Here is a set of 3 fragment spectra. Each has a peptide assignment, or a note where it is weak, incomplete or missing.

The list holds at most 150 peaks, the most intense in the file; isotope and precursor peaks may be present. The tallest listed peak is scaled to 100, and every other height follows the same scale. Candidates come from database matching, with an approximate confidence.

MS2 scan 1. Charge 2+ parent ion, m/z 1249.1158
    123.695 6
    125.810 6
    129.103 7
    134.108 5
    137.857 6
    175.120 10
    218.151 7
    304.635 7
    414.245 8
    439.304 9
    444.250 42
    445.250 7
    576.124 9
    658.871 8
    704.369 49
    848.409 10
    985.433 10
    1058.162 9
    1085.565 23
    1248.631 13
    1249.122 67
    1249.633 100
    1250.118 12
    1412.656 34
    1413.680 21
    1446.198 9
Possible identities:
1. RGPFELEAFYSDPQGVPYPEAK, 0.60
2. something else, 0.40
Peak labels:
- y2, 218.151
- y4, 444.250
- y6, 704.369
- y10, 1085.565
- b12, 1412.656
- y1-H2O, 129.103
- p^2+, 1249.122
- y4 M+1, 445.250
- p^2+ M+1, 1249.633

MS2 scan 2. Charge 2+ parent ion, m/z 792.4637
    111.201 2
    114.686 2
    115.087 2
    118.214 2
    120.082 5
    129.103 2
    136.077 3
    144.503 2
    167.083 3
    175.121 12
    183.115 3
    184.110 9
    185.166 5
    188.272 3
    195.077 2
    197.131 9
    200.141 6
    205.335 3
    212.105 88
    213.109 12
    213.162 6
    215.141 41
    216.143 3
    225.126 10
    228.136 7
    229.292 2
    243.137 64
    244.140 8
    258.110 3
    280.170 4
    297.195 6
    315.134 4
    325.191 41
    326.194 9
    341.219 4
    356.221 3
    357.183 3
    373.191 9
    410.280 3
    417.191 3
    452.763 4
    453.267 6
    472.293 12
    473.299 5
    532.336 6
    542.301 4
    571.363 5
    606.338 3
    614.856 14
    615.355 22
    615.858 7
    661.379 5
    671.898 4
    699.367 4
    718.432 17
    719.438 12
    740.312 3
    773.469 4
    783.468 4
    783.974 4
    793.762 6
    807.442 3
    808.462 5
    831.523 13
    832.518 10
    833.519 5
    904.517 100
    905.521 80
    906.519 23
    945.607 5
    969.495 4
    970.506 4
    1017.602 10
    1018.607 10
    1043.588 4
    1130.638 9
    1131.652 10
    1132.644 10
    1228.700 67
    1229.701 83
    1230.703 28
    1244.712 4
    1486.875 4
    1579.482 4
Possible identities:
1. ELIPNIPFQMLLR, 0.99
Mass error: +14.1 ppm; Bond coverage: 7 of 12; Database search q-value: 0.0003; Source protein: Pyruvate carboxylase, mitochondrial (PC, P11498); Taxon: Homo sapiens
Peak labels:
- y1, 175.121
- y4, 532.336
- y7, 904.517
- y7^2+, 452.763
- y8, 1017.602
- y9, 1131.652
- y10, 1228.700
- y10^2+, 614.856
- b2, 243.137
- b3, 356.221
- b4, 453.267
- y10-NH3^2+, 606.338
- b2-H2O, 225.126
- a2, 215.141
- p-H2O^2+, 783.468
- int. PN-CO, 184.110
- int. NI-CO, 200.141
- int. PN, 212.105
- int. NI, 228.136
- int. IPN, 325.191
- int. PFQ, 373.191
- imm F, 120.082
- int. PN M+1, 213.109
- a2 M+1, 216.143
- b2 M+1, 244.140
- int. IPN M+1, 326.194
- p-H2O^2+ M+1, 783.974
- y7 M+1, 905.521
- y7 M+2, 906.519
- y8 M+1, 1018.607
- y10 M+1, 1229.701
- y10 M+2, 1230.703

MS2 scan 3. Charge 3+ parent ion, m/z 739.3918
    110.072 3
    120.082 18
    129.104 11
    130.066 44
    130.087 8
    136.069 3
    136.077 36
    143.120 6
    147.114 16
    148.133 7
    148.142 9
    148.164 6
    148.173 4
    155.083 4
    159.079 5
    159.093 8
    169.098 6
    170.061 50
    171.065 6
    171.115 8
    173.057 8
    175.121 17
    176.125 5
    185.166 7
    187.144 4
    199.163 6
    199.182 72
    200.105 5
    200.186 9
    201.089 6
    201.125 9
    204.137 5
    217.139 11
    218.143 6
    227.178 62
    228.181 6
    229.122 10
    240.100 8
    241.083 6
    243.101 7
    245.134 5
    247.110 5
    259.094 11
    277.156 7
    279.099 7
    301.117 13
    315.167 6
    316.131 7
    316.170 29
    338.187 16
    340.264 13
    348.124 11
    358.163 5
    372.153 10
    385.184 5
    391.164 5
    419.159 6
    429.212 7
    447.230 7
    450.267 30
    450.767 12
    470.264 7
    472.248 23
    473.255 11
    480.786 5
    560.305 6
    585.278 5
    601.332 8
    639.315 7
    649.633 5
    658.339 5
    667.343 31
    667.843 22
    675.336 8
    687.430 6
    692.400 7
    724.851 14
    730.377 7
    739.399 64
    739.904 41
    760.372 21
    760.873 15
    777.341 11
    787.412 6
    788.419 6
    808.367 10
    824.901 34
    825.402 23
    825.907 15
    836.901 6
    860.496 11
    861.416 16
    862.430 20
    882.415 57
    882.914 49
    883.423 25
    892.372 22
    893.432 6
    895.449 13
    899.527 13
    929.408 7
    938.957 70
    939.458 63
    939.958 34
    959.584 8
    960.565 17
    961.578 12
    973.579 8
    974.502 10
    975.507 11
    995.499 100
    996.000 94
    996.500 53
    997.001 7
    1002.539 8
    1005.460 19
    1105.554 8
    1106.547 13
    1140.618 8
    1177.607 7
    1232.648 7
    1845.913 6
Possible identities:
1. IIILDEADSMTDGAQQALRR, 0.90
Mass error: +12.1 ppm; Bond coverage: 9 of 19; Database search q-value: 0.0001; Source protein: Replication factor C subunit 2 (RFC2, P35250); Taxon: Homo sapiens
Peak labels:
- y1, 175.121
- y8, 899.527
- y8^2+, 450.267
- y12^2+, 667.343
- y13^2+, 724.851
- y14^2+, 760.372
- y15^2+, 824.901
- y16^2+, 882.415
- y17^2+, 938.957
- y18^2+, 995.499
- b2, 227.178
- b3, 340.264
- y12-H2O^2+, 658.339
- a2, 199.182
- int. MTD, 348.124
- int. LDE, 358.163
- int. DGAQ, 372.153
- y1 M+1, 176.125
- a2 M+1, 200.186
- b2 M+1, 228.181
- y8^2+ M+1, 450.767
- y12^2+ M+1, 667.843
- y14^2+ M+1, 760.873
- y15^2+ M+1, 825.402
- y15^2+ M+2, 825.907
- y16^2+ M+1, 882.914
- y16^2+ M+2, 883.423
- y17^2+ M+1, 939.458
- y17^2+ M+2, 939.958
- y18^2+ M+1, 996.000
- y18^2+ M+2, 996.500
- y18^2+ M+3, 997.001

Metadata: The sample originates from Homo sapiens. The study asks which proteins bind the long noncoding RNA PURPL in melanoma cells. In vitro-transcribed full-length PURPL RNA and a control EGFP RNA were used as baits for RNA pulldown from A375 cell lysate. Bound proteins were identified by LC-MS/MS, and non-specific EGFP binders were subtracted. Peptides were produced with trypsin as the protease. Precursors were fragmented using HCD; instrument: Orbitrap Fusion.